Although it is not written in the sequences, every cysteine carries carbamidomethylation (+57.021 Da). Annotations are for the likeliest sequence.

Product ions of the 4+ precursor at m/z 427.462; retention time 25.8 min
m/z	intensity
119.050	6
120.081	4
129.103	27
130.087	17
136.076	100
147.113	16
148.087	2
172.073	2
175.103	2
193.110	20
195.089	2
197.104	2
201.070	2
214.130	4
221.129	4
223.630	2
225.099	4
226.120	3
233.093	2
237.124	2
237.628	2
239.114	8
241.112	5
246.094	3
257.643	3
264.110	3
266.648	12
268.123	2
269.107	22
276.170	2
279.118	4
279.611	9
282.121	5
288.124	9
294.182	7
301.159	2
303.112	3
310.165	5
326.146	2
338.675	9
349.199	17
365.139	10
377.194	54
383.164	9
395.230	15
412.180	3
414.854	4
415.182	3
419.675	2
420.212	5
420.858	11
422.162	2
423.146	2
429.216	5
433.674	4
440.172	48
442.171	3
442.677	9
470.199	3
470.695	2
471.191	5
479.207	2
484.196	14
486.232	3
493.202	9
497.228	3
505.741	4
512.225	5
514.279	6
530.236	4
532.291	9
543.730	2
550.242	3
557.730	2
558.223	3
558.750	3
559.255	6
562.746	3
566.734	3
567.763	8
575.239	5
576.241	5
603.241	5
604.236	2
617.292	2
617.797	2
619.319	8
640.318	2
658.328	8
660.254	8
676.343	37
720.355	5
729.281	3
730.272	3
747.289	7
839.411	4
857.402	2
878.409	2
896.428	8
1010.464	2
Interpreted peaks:
y1	147.113
y6	720.355
y8++	486.232
y9++	567.763
y10++	617.292
b2	214.130
b3	377.194
b4++	237.628
y1-H2O	129.103
y1-NH3	130.087
y4-NH3++	237.124
y7-H2O	839.411
y9-NH3++	559.255
b2-NH3	197.104
a3	349.199
immonium Y	136.076
y10++ 13C	617.797
What it could be:
  RGYPVYNHTEQTNK (prob. 99%)
PTMs: none
Chemical formula: C74H111N23O24
Explained intensity: 35%
Bonds covered: 7 of 13
From protein: Glycine N-acyltransferase-like protein (Gm4952, Q5FW57)
Protein's organism: Mus musculus
Neutral mass: 1705.819 Da
Order taken from the database: R1-G2, N7-H8, T9-N13
Probably mixed in: HMNGYGSHTFK/3 at m/z 426.86, with b2 269.107, y2 294.182, y3 395.230, b4 440.172, y4 532.291, y5 619.319, b6 660.254, y6 676.343, b7 747.289, y8 896.428, y9 1010.464

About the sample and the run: Species: Mus musculus. The sample: material: primary hepatocytes; genotype: liver-specific Cluh knockout. Proteins were cut into peptides with trypsin. Mass spectrometer Q Exactive, fragmentation HCD.